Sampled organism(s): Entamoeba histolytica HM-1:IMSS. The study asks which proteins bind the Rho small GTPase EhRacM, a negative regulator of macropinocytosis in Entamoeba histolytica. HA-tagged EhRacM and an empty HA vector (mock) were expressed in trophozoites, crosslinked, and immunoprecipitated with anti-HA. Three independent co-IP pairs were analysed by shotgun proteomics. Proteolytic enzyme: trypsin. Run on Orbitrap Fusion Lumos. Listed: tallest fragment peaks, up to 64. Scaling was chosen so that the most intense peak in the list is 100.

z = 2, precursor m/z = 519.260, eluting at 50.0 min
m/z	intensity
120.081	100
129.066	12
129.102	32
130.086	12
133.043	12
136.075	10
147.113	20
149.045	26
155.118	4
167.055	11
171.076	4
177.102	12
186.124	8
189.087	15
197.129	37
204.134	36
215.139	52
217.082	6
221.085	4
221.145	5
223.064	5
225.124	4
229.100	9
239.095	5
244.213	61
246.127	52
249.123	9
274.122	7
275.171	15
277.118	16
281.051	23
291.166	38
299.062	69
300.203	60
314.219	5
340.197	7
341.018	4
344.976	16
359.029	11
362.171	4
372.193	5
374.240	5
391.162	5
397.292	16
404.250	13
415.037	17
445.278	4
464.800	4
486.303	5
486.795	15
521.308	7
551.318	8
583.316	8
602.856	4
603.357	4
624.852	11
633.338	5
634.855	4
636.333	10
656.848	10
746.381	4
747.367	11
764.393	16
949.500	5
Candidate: C(+57.02)LQDFVAGK
Confidence in the match: 0.99
Runners-up: none found
Formula: C45H72N12O14S; Calculated mass: 1036.5012 Da; Backbone bonds with an ion: 7 of 8; Stretches of unproven order: C1-L2
Peak labels: 120.081 (imm. F), 246.127 (a2), 204.134 (y2), 129.102 (y1-H2O), 147.113 (y1), 764.393 (y7), 275.171 (y3), 130.086 (y1-NH3), 133.043 (a1), 747.367 (y7-NH3), 636.333 (y6), 186.124 (y2-H2O), 274.122 (b2), 521.308 (y5), 374.240 (y4), 391.162 (int(QDF)), 746.381 (y7-H2O), 362.171 (int(DFV))